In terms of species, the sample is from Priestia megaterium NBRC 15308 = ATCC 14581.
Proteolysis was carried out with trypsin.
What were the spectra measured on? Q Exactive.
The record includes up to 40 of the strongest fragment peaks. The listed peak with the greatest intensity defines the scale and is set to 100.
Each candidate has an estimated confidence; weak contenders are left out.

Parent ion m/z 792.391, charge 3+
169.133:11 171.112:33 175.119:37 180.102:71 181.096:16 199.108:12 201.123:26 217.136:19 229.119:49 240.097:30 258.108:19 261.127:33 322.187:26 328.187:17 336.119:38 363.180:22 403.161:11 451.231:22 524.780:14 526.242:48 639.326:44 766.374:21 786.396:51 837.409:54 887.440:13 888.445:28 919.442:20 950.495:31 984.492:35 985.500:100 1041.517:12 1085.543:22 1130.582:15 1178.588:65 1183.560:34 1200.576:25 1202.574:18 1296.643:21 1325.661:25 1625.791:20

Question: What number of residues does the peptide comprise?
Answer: 21 residues long.

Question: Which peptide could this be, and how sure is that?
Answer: AVEQYGDISVLDTPTFLYGMR
Probability correct: 99%

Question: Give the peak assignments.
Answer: {"175.119": "y1 +R", "363.180": "y3 +GM", "526.242": "y4 +Y", "639.326": "y5 +L", "786.396": "y6 +F", "887.440": "y7 +T", "984.492": "y8 +P", "1085.543": "y9 +T", "1200.576": "y10 +D", "171.112": "b2 +AV", "328.187": "internal-VLD", "336.119": "internal-YGD"}

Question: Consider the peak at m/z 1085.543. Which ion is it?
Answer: The peak at m/z 1085.543 is the ion y9, which here means the last 9 residues (TPTFLYGMR), charge 1+.

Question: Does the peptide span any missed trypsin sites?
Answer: No missed sites.